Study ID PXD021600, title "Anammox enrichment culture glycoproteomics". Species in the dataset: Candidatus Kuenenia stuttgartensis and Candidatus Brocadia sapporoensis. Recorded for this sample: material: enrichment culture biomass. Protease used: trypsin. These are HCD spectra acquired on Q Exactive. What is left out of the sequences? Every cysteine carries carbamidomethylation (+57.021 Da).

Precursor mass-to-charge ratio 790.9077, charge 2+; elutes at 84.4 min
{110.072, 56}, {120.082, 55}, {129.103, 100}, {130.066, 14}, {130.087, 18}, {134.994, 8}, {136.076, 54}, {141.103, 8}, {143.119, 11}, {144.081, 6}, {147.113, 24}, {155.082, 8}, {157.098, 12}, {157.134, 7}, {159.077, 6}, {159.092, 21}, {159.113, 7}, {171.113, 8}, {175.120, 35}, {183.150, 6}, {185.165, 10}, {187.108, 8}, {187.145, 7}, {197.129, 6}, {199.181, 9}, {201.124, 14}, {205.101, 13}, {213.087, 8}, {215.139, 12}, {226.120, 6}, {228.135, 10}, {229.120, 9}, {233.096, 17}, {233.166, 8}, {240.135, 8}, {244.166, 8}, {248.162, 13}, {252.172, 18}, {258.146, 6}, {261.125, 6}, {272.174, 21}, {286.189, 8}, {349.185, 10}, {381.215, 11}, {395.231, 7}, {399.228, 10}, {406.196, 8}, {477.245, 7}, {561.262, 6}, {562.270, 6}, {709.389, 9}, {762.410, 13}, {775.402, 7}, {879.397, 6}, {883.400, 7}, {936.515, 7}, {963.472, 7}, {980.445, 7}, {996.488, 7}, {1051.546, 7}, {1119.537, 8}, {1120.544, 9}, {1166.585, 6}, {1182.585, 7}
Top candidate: (+27.99)-LKEMDAGVNLSFTK 90%
Chemical formula: C69H113N17O23S
Calculated monoisotopic mass: 1579.7916 Da
Share of listed intensity explained: 34%
Cleavages seen: 7 of 13
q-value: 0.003
Protein: Hydroxylamine oxidoreductase (hao, Q1PX48)
Position in protein: 359-372
Species: Kuenenia stuttgartiensis
Residues whose order the peaks leave open: L1-E3, A6-V8, N9-S11
Interpreted peaks: immonium F at 120.08; y_1-H2O at 129.10; y_1-NH3 at 130.09; y_1 at 147.11; int AGV at 228.14; y_2 at 248.16; b_2-H2O at 252.17; b_3-H2O at 381.22; y_3 at 395.23; b_3 at 399.23; y_6 at 709.39; y_9 at 936.52; y_10 at 1051.55; y_11 at 1182.59